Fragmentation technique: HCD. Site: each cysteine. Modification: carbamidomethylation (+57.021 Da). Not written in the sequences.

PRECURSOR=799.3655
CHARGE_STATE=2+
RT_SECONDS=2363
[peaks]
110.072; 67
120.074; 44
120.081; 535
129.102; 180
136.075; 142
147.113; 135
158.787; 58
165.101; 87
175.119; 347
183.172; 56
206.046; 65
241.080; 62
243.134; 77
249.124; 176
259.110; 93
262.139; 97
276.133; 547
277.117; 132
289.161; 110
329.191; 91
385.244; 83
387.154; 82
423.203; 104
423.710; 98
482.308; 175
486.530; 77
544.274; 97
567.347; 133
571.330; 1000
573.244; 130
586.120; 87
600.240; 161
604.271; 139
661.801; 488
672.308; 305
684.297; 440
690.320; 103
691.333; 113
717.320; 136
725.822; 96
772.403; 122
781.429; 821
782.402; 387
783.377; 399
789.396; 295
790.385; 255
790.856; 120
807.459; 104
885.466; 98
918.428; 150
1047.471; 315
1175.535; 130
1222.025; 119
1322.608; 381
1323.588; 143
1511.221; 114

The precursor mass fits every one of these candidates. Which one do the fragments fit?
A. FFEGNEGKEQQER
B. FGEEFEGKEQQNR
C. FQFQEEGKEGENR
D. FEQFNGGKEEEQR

Option C, FQFQEEGKEGENR.

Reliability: confident
Assigned peaks: 175.119 [y1], 289.161 [y2], 604.271 [y5], 789.396 [y7], 918.428 [y8], 1047.471 [y9], 1175.535 [y10], 1322.608 [y11], 661.801 [y11 2+], 725.822 [y12 2+], 276.133 [b2], 423.203 [b3], 717.320 [y12-NH3 2+], 259.110 [b2-NH3], 790.856 [p-NH3 2+], 387.154 [QEE internal], 120.081 [immonium F]